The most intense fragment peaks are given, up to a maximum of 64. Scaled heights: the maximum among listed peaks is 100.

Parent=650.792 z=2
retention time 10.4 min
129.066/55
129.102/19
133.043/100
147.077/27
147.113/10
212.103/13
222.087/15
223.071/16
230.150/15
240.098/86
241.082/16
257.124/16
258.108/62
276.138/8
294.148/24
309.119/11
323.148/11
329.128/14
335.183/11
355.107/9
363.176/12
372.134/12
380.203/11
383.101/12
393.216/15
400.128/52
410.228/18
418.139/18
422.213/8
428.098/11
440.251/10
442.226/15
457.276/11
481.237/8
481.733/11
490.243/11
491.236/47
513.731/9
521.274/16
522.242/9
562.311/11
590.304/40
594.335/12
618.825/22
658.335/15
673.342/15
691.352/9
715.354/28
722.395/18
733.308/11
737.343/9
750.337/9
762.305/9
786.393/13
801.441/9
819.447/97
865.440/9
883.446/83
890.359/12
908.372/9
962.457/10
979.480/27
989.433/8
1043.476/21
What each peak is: 147.113: y1 +K; 294.148: y2 +M[+15.9949]; 393.216: y3 +V; 521.274: y4 +Q; 658.335: y5 +H; 715.354: y6 +G; 786.393: y7 +A; 883.446: y8 +P; 442.226: y8++; 1043.476: y9 +C[+57.0215]; 522.242: y9++; 258.108: b2 +EQ; 418.139: b3 +C[+57.0215]; 908.372: b8; 129.102: y1-H2O; 230.150: y2-CH4SO; 276.138: y2-H2O; 457.276: y4-CH4SO; 594.335: y5-CH4SO; 722.395: y7-CH4SO; 819.447: y8-CH4SO; 410.228: y8-CH4SO++; 979.480: y9-CH4SO; 490.243: y9-CH4SO++; 513.731: y9-NH3++; 240.098: b2-H2O; 241.082: b2-NH3; 400.128: b3-H2O; 762.305: b7-H2O; 890.359: b8-H2O; 989.433: b9-H2O; 323.148: int. GHQ; 329.128: int. C[+57.0215]PA; 363.176: int. PAGH; 422.213: int. GHQV; 491.236: int. PAGHQ; 590.304: int. PAGHQV; 133.043: Imm-C(cam)
Peptide candidates:
#1 EQC[+57.0215]PAGHQVM[+15.9949]K, high, 99%
PTMs: carbamidomethylation on C3 and oxidation on M10
Theoretical neutral mass: 1299.5700 Da
Explained intensity: 73%
Backbone bonds with an ion: 9 of 10
Protein: Endonuclease 8-like 2 (NEIL2, Q969S2)
Precursor neutral mass: 1299.569 Da

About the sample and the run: The sample is from Homo sapiens. Experimental condition: clinical group: histologically normal; time: fetal; material: ovary; extract: basic reversed-phase peptide fractionation; method: basic reversed-phase fractionation, LTQ Orbitrap Elite; fraction: 11. Proteins were digested with trypsin. Spectra were acquired by HCD fragmentation.